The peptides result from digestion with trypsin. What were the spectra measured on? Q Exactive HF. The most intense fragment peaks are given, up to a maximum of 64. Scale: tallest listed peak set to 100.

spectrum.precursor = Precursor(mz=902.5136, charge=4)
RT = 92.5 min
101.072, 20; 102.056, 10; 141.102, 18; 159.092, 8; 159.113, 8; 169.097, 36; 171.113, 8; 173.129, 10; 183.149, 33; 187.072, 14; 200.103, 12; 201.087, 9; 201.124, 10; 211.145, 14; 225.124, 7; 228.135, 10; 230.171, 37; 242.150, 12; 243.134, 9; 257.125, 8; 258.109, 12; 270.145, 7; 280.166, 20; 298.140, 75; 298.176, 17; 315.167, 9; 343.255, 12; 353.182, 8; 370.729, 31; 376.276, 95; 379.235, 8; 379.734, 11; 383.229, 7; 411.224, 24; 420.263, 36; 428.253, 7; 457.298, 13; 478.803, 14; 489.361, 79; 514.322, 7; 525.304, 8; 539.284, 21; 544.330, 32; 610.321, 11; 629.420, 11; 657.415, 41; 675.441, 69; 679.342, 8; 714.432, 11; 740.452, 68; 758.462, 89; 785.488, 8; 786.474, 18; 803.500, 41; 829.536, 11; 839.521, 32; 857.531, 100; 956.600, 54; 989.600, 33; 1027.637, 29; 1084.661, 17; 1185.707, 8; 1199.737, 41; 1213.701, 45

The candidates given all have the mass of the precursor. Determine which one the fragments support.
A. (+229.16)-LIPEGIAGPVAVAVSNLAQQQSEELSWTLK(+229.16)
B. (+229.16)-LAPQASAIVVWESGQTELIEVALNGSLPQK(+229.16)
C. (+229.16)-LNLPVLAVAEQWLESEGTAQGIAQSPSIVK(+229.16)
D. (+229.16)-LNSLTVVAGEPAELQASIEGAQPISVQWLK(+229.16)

D, that is, (+229.16)-LNSLTVVAGEPAELQASIEGAQPISVQWLK(+229.16). Ion types: b and y; matched: 3 for A, 2 for B, 4 for C and 16 for D.

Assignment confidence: 99%
Fragment matches:
101.072  imm Q
102.056  imm E
141.102  int. PA-CO
159.092  imm W
169.097  int. PA
171.113  int. VA
173.129  int. SL-CO
183.149  int. PI-CO
187.072  int. GE
200.103  int. QA
201.087  int. AE
201.124  int. SL
211.145  int. PI
225.124  int. EL-H2O
228.135  int. VQ
230.171  intact tag
242.150  int. LQ
243.134  int. EL
257.125  int. GAQ
258.109  int. AGE
280.166  int. PIS-H2O
298.140  int. EPA
298.176  int. PIS
315.167  int. NSL
343.255  b1
376.276  y1
411.224  int. PAEL
428.253  int. ISVQ
457.298  b2
489.361  y2
525.304  int. PISVQ
539.284  int. PAELQ
544.330  b3
610.321  int. PAELQA
629.420  a4
657.415  b4
675.441  y3
740.452  b5-H2O
758.462  b5
785.488  y4-H2O
786.474  y4-NH3
803.500  y4
829.536  a6
839.521  b6-H2O
857.531  b6
956.600  b7
989.600  y6
1027.637  b8
1084.661  b9
1185.707  a10
1199.737  y8
1213.701  b10